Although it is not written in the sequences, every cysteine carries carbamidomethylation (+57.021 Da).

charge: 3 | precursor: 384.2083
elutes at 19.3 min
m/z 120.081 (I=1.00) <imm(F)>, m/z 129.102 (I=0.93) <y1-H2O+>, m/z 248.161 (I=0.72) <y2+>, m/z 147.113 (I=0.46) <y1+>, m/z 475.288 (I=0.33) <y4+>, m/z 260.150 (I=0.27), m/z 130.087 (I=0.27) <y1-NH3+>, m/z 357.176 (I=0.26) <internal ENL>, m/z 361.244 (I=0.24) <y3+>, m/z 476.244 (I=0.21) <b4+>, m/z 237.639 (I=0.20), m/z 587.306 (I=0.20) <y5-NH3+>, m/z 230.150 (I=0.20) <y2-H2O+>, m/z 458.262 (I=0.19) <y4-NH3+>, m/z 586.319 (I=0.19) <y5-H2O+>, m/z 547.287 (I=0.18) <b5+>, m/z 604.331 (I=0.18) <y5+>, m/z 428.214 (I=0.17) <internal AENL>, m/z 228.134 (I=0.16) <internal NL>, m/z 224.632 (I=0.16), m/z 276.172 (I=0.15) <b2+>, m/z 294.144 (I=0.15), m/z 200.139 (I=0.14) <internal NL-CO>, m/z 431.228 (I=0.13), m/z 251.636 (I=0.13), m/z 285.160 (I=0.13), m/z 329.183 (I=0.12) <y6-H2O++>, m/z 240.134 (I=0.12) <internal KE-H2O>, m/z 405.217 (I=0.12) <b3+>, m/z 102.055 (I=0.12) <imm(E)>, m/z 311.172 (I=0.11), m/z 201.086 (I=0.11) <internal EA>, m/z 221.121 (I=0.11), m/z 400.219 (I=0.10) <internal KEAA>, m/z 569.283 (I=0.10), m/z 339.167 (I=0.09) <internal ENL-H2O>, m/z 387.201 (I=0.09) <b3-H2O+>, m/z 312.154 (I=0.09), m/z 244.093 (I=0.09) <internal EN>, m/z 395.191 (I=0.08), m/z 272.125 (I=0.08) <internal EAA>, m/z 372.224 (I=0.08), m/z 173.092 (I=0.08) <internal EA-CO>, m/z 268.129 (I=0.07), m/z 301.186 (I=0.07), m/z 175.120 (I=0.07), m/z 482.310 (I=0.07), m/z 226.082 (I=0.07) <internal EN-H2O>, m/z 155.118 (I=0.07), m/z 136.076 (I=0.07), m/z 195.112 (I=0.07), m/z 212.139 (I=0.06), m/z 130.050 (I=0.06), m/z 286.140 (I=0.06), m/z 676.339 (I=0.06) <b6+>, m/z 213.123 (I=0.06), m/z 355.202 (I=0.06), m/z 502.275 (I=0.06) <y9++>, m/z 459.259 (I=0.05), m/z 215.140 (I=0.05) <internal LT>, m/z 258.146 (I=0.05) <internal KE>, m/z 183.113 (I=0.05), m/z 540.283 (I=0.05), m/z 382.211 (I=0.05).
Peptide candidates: {"FKEAAENLTK": 0.99}
PTMs: none
Cleavages seen: 9 of 9
Neutral mass: 1149.603 Da
Stretches of unproven order: none

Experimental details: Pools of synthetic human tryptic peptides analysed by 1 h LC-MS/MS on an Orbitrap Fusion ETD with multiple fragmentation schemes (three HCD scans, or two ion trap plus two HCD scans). Experimental condition: run type: standard. Fragmentation used: HCD. The sample consists of synthetic peptides.